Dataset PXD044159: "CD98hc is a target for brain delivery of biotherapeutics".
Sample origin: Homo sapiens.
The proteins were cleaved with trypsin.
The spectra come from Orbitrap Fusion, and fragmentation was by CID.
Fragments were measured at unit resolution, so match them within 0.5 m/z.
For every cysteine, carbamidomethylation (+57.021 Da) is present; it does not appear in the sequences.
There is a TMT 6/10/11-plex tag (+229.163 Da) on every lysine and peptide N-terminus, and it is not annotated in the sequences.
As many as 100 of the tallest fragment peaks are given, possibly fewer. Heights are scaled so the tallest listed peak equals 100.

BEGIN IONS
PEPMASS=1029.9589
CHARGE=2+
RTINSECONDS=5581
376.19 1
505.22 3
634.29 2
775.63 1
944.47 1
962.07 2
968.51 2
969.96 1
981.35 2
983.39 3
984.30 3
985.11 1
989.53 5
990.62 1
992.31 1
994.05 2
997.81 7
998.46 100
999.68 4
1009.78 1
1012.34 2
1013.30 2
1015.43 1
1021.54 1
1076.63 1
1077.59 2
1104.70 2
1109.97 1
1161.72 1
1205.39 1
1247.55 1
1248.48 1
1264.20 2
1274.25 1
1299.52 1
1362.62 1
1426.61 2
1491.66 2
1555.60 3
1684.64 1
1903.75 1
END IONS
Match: CDEGYESGFM(+15.99)MMK
How sure: 0.35
Not ruled out: CDEGYESGFMM(+15.99)MK (confidence 0.30); CDEGYESGFMMM(+15.99)K (confidence 0.25)
The peaks do not settle the modification site.
Neutral mass: 2057.903 Da
What each peak is for the first candidate: 505.22 (b2), 634.29 (b3), 983.39 (b6), 989.53 (y6), 990.62 (y6 13C)